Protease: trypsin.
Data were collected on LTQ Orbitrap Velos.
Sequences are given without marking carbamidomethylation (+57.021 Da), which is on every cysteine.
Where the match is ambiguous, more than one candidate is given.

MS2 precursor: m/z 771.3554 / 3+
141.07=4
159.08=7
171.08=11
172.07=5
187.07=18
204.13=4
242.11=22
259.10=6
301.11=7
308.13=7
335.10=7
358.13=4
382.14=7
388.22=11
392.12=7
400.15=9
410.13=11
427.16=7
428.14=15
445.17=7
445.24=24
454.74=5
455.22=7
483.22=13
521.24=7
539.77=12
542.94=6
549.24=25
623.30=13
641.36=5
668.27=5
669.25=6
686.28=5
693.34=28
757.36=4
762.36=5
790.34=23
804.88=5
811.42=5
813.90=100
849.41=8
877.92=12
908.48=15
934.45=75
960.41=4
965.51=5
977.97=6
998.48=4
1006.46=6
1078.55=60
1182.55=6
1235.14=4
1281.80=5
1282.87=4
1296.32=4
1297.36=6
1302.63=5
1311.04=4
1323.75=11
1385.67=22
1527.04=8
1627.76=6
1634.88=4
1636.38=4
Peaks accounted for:
204.13,y2
388.22,y4
445.24,y5
641.36,y7
811.42,y9
908.48,y10
454.74,y10^2
965.51,y11
1078.55,y12
539.77,y12^2
1385.67,y15
693.34,y15^2
757.36,y17^2
813.90,y18^2
849.41,y19^2
877.92,y20^2
934.45,y21^2
977.97,y22^2
187.07,b2
301.11,b3
358.13,b4
445.17,b5
686.28,b8
427.16,b5-H2O
428.14,b5-NH3
668.27,b8-H2O
669.25,b8-NH3
159.08,a2
171.08,P(ox)G internal
172.07,NG internal
242.11,P(ox)GA internal
259.10,NGS internal
308.13,P(ox)GH internal
483.22,P(ox)GAP(ox)GA internal
549.24,P(ox)GAP(ox)GH internal
Peptide: GENGSP(ox)GAP(ox)GAP(ox)GHP(ox)GPP(ox)GPVGP(ox)AGK (confidence 0.75)
Precursor neutral mass: 2311.044 Da